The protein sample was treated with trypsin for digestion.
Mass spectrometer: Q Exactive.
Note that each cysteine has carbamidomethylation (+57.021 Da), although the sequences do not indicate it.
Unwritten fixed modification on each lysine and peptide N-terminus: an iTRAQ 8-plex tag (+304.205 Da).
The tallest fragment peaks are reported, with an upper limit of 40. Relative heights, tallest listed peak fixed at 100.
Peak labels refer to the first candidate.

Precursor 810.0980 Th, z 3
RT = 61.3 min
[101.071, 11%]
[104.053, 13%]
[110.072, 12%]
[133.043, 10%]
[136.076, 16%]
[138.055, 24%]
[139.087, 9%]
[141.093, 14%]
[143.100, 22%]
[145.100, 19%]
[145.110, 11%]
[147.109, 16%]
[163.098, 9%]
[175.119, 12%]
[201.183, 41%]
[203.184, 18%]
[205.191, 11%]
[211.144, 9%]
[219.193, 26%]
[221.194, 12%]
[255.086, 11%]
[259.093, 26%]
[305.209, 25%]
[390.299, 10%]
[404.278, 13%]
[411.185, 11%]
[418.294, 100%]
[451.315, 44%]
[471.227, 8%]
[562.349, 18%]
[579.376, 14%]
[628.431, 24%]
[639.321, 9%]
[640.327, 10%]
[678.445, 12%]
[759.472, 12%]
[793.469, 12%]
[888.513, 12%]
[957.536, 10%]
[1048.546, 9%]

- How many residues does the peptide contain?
  15 residues in total.

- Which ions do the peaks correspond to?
  y1 +K (451.315), y2 +Q (579.376), y3 +V (678.445), y4 +D (793.469), b1 +L (418.294), b3 +PL (628.431), b4 +M (759.472), b5 +E (888.513), b6 +C (1048.546), y2-NH3 (562.349), a1 (390.299), int PLME (471.227), immonium Q (101.071), immonium M (104.053), immonium C(cam) (133.043), intact tag (305.209)

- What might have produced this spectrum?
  {"LPLMECVQMTQDVQK": "confident, 99%"}

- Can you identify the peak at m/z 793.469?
  The ion at m/z 793.469 is y4, corresponding to the last 4 residues (DVQK), charge 1+.

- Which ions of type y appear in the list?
  y1, y2, y3 and y4.